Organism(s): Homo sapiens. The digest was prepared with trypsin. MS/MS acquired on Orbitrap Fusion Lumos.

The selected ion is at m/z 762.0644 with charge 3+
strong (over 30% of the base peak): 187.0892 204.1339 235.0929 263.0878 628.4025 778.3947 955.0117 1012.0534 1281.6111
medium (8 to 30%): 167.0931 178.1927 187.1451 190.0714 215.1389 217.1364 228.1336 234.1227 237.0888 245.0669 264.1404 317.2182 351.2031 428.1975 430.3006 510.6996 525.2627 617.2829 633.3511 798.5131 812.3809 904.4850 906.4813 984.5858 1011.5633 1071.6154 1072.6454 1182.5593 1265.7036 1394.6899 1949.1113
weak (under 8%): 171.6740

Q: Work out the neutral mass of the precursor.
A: The m/z less the proton mass (1.00728), all multiplied by 3, is 2283.171 Da.

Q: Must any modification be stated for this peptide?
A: Yes, record carbamidomethylation on H10.

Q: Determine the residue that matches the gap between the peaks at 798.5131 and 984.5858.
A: The step is 186.0727; tryptophan (W) has residue mass 186.0793 and matches it.

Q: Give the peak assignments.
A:
| m/z | ion |
|---|---|
| 187.1451 | int IT-CO |
| 215.1389 | int IT |
| 235.0929 | a2 |
| 263.0878 | b2 |
| 317.2182 | y3 |
| 430.3006 | y4 |
| 628.4025 | y6 |
| 633.3511 | y11^2 |
| 798.5131 | y8 |
| 904.4850 | y16^2 |
| 955.0117 | y17^2 |
| 984.5858 | y9 |
| 1011.5633 | y18^2 |
| 1071.6154 | y10 |
| 1265.7036 | y11 |

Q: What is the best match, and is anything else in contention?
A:
  MMITSQDVLH[Carbamidomethyl]SWAVPTLGLK 90%